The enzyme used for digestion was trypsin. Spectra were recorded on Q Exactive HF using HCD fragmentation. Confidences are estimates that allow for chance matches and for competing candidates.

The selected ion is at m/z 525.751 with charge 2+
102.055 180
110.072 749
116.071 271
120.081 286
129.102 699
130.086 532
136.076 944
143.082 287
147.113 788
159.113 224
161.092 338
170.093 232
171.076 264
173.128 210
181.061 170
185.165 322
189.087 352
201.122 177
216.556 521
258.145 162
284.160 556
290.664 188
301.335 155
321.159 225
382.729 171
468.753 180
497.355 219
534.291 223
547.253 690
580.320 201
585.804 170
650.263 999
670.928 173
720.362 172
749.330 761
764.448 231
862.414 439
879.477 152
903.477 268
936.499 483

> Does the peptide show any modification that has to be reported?
No modification to report.

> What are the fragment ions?
imm. E 102.06, y1-H2O 129.10, y1-NH3 130.09, y1 147.11, a2 161.09, b2-H2O 171.08, b2 189.09, y2-NH3 201.12, b3-H2O 284.16, y3 321.16, y5 547.25, y6 650.26, y7 749.33, y8 862.41

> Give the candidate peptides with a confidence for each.
STLVCPECAK, probability 99%

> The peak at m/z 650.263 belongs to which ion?
Identity of m/z 650.263: y6 - the last 6 residues (CPECAK), charge 1+.

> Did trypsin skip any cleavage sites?
Zero missed sites.

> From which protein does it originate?
Ubiquitin carboxyl-terminal hydrolase 4 (Usp4, P35123), residues 457 to 466; it is shared, with other genes numbering 1.